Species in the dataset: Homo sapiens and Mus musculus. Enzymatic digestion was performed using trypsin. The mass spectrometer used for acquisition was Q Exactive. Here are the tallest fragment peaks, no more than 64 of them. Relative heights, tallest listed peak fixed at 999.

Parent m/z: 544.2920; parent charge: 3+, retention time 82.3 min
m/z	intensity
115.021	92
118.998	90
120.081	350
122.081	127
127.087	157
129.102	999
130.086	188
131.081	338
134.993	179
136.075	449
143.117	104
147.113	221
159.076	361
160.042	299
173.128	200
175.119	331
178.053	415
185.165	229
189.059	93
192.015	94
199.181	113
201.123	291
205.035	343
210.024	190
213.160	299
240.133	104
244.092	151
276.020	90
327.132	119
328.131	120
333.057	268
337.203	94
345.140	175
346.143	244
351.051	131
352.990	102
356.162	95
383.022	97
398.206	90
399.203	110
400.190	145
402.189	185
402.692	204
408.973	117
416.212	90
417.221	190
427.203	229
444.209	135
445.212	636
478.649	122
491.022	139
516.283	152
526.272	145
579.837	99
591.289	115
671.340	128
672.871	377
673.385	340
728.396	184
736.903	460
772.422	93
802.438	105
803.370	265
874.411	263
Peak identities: 131.081 a2, 159.076 b2, 175.119 y1, 337.203 y6++, 579.837 y10++, 672.871 y11++, 736.903 y12++, 772.422 y13++, 802.438 y7
Likeliest peptide: SAQWRTVEGALKER (high)
PTMs: none; Elemental formula: C70H115N23O22; Theoretical neutral mass: 1629.8587 Da; Error: -2.8 ppm; Share of listed intensity explained: 17%; Backbone bonds with an ion: 7 of 13; Order not shown by the fragments: R5-V7, G9-E13